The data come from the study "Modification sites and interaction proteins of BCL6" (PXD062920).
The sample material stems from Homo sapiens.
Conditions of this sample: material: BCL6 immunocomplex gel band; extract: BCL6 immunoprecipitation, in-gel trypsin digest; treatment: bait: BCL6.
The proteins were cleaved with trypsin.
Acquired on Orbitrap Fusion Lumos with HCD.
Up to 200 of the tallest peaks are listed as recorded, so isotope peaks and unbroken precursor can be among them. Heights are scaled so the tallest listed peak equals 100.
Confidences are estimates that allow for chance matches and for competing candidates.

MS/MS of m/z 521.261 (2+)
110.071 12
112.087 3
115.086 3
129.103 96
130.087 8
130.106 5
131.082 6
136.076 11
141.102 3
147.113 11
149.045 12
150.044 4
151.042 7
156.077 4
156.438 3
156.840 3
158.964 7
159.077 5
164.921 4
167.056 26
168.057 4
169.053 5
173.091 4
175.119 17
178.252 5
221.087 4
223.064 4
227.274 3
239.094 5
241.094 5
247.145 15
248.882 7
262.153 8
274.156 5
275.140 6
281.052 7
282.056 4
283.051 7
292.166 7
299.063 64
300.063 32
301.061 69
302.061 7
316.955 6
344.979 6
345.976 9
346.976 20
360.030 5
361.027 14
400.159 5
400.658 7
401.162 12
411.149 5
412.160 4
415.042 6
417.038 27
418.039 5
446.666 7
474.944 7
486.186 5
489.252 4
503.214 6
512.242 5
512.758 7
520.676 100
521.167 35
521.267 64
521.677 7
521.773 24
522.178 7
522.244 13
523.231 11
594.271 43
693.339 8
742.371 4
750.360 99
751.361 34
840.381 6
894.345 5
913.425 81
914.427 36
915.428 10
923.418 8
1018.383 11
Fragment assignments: 175.119 y1 +R, 523.231 y4 +STC[+57.0215], 594.271 y5 +A, 693.339 y6 +V, 750.360 y7 +G, 913.425 y8 +Y, 292.166 b2 +KY, 274.156 b2-18, 275.140 b2-17, 521.267 parent(2+), 112.087 R-17 immonium, 136.076 Y immonium, 521.773 parent(2+) iso1, 751.361 y7 iso1, 914.427 y8 iso1, 915.428 y8 iso2
First choice: KYGVASTC[+57.0215]R
Match probability: 99%
Molecular formula: C43H72N14O14S
Monoisotopic mass: 1040.5073 Da
Cleavages seen: 6 of 8
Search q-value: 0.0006
Source protein: Major centromere autoantigen B (CENPB, P07199)
Position in protein: 58-66
Organism: Homo sapiens
Precursor neutral mass: 1040.507 Da
Residues the ladder does not order: S6-C8